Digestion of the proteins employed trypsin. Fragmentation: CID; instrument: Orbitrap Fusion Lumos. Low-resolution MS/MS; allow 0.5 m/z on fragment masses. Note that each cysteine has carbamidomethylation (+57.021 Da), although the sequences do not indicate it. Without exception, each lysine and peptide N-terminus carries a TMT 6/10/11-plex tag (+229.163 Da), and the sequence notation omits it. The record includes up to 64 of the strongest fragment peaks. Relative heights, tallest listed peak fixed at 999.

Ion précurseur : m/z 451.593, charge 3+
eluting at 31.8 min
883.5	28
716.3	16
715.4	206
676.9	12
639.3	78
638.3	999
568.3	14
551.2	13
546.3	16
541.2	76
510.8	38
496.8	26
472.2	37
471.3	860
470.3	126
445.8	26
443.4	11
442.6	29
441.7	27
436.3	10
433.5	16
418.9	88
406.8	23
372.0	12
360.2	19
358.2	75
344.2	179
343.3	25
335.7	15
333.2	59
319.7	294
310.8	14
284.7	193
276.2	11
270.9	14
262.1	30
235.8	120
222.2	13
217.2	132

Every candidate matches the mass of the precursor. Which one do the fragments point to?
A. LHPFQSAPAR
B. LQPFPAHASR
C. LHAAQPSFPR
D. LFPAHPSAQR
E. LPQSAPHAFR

B, sequence LQPFPAHASR. Count of matched b and y ions: 2 for A, 16 for B, 5 for C, 1 for D and 2 for E.

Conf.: firm, 99%
Annotated peaks: 235.8 y4^2, 262.1 y2, 284.7 b3^2, 319.7 y6^2, 333.2 y3, 343.3 b1, 358.2 b4^2, 406.8 b5^2, 441.7 y8^2, 445.8 precursor-18^3, 470.3 y4, 471.3 b2, 472.2 b2+i, 496.8 y9-18^2, 510.8 b7^2, 541.2 y5, 568.3 b3, 638.3 y6, 639.3 y6+i, 715.4 b4, 716.3 b4+i, 883.5 b6